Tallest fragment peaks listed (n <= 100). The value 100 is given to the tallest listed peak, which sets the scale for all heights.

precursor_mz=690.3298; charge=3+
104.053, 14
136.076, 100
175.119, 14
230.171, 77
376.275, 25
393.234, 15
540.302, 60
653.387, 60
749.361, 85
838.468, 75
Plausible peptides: {"[+229.1629]-YFIQGMGYMPSASMTR": "90%"}
Modifications: a TMT 6/10/11-plex tag on the N-terminus
Molecular formula: C89[13C]4H142N21[15N]O25S3
Theoretical neutral mass: 2067.9783 Da
Error: -5.2 ppm
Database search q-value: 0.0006
Precursor neutral mass: 2067.968 Da
Annotated peaks:
104.053	M immonium
136.076	Y immonium
175.119	y1
230.171	intact tag
393.234	b1
540.302	b2
653.387	b3
749.361	y7
838.468	b5

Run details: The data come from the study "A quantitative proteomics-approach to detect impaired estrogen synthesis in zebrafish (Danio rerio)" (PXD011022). This one is from Danio rerio. Experimental condition: material: liver; time: 21 days exposure. Proteins were cut into peptides with trypsin. The instrument in this experiment was Q Exactive.